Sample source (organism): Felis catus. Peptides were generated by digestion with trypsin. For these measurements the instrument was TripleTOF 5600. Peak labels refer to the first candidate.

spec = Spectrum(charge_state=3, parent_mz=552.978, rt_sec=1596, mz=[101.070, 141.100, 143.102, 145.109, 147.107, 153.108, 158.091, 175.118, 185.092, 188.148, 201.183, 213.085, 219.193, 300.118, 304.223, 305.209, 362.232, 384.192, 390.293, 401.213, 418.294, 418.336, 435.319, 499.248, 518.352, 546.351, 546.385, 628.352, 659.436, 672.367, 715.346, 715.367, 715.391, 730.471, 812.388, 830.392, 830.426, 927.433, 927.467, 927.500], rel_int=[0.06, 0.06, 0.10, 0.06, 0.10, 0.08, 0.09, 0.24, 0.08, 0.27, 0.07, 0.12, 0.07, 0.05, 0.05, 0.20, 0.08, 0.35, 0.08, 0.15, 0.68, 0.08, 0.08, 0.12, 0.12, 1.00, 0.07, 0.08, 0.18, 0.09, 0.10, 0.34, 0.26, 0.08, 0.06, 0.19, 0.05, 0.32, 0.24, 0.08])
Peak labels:
m/z 175.118: y1
m/z 401.213: y3
m/z 715.367: y7
m/z 830.392: y8
m/z 418.294: b1
m/z 546.351: b2
m/z 659.436: b3
m/z 730.471: b4
m/z 158.091: y1-NH3
m/z 812.388: y8-H2O
m/z 518.352: a2
m/z 185.092: int PD-CO
m/z 213.085: int PD
m/z 300.118: int PDS
m/z 101.070: Imm-Q
m/z 305.209: tag ion
Possible peptides:
* (itraq8)-IQIAPDSGGLPER | almost certain
PTMs: an iTRAQ 8-plex tag on the N-terminus | Calculated mass: 1655.9149 Da | Backbone bonds with an ion: 8 of 12 | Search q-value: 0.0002 | Protein match: K Homology domain-containing protein (FUBP1, A0ABI7XHV3) | Observed mass: 1655.912 Da | Residues the ladder does not order: S7-L10, P11-E12